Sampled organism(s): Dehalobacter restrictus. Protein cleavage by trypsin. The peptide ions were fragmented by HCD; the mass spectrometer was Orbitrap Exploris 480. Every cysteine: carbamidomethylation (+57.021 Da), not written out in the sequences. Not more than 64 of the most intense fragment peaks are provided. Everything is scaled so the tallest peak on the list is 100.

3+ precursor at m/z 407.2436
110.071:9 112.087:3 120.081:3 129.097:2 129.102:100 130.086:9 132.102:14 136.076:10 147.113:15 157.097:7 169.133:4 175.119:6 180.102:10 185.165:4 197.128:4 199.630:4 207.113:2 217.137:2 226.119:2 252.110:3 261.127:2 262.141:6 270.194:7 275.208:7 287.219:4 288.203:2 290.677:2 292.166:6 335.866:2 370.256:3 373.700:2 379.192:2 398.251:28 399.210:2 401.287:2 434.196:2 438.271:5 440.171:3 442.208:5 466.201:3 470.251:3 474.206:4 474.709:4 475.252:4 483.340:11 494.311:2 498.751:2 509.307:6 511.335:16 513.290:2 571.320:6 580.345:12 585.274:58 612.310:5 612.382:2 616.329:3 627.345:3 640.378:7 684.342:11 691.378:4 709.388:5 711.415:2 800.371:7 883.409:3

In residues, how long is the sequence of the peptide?
Residues: 10.

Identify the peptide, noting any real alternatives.
RLQLEAAYKK - 99%

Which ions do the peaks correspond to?
129.10 y1-H2O
398.25 b3
511.34 b4
147.11 y1
580.35 y5
483.34 a4
136.08 imm Y
130.09 y1-NH3
270.19 b2
275.21 y2
640.38 b5
509.31 y4
438.27 y3
709.39 y6
199.63 b3²⁺
691.38 y6-H2O
370.26 a3
112.09 imm R-NH3
711.42 b6
494.31 b4-NH3
290.68 y5²⁺
612.38 a5

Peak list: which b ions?
b2, b3, b4, b5 and b6.

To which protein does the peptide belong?
ATP-binding cassette domain-containing protein (GQ588_08455, A0A857DJJ2), residues 255 to 264.